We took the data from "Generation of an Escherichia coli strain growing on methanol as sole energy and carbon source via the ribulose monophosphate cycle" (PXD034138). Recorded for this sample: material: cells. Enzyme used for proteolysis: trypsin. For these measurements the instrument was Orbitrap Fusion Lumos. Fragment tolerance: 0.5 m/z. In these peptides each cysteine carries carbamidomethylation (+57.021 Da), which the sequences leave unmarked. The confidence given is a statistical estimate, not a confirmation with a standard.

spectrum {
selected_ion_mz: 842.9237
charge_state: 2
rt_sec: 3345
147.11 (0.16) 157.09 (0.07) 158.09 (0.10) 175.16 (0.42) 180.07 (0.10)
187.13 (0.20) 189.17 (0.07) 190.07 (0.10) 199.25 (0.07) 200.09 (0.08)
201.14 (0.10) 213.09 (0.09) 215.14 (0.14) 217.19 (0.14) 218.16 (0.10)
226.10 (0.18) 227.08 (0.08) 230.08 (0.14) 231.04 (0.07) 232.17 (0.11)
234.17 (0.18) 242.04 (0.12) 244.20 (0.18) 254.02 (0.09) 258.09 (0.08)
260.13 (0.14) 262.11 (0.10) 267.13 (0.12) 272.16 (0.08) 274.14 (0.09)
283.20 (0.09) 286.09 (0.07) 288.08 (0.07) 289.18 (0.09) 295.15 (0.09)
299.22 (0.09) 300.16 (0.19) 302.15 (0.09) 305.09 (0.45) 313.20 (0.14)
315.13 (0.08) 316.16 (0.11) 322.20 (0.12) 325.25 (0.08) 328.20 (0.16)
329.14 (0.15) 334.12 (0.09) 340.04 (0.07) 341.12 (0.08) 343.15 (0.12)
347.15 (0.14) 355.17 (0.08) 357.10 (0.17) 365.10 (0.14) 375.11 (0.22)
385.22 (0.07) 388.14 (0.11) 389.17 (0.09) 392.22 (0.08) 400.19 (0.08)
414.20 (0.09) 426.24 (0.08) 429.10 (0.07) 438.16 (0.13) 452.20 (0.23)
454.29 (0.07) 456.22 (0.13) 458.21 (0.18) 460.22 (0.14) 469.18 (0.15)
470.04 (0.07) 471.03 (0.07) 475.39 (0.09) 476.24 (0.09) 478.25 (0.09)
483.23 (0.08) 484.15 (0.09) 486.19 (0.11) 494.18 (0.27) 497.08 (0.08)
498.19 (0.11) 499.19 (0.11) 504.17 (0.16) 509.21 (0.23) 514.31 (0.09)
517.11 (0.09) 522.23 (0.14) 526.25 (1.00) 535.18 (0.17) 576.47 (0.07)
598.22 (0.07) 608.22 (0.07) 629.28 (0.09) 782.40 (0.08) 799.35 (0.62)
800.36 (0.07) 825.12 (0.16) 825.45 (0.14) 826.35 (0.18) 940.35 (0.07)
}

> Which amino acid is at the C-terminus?
Lysine (K)

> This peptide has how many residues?
Residues: 14.

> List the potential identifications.
MDKCVEAFKTQISK, 99%

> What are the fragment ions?
ion	m/z
y1	147.11
y2	234.17
y3 or a3	347.15
b3-18	357.10
b3	375.11
y4	475.39
b4-18	517.11
y9^2+	526.25
b4	535.18
y5	576.47

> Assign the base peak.
The peak at m/z 526.25 is assigned to y9^2+, which represents the last 9 residues (EAFKTQISK), charge 2+.